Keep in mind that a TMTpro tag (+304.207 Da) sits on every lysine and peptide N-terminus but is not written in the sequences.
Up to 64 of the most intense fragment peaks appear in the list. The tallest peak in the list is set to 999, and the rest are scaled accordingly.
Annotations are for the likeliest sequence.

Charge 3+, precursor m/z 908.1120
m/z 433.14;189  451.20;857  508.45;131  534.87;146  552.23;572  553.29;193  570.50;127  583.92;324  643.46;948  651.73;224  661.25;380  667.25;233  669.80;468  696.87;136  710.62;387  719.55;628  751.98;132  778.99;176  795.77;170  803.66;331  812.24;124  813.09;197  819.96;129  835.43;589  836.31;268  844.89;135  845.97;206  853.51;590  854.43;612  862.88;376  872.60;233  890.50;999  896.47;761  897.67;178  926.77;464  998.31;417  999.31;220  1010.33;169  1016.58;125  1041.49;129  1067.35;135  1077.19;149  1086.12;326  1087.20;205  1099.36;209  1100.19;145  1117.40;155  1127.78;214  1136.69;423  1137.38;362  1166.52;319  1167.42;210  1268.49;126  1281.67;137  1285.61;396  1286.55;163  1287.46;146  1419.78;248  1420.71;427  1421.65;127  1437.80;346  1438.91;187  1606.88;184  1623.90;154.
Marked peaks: none made
Suggested sequence: no reliable match

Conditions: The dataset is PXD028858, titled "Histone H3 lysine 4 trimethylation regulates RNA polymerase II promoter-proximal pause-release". Sample origin: Mus musculus. Conditions of this sample: strain: E14 embryonic stem cells, DPY30-mAID; material: cells; extract: immunoprecipitate; mixed conditions: vehicle (DMSO) 0 h and auxin 8 h; anti-RNA polymerase II and IgG control pull-downs. The protease here was trypsin. Fragmentation by CID; spectra measured on Orbitrap Fusion Lumos. Fragment masses are of low resolution, good to about 0.5 m/z.